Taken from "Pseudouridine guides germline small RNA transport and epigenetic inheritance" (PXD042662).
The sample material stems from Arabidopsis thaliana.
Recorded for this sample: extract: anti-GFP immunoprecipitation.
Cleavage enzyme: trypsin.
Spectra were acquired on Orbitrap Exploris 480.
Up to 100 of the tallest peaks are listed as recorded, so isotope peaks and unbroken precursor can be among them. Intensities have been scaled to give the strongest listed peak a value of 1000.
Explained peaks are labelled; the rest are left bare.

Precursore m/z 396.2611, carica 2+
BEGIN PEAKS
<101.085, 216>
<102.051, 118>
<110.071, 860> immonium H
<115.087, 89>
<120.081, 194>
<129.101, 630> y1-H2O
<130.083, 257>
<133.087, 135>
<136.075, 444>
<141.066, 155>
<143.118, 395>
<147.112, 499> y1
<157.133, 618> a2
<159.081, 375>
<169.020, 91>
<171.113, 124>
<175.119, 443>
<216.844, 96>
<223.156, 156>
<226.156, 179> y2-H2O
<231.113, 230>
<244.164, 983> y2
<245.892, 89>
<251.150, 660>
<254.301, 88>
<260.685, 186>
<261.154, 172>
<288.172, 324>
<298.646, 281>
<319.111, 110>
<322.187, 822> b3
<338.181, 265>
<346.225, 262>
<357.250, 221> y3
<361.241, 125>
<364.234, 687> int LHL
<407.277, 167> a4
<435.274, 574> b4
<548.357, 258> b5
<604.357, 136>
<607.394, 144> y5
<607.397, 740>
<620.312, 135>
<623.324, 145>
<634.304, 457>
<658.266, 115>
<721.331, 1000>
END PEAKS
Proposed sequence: ALHLIPK (confident)
Modified residues: none
Formula: C38H66N10O8
Calculated mass: 790.5065 Da
Precursor error: +1.4 ppm
Explained intensity: 43%
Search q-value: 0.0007
Cleavage: one end was not made by the enzyme
Order not shown by the fragments: A1-L2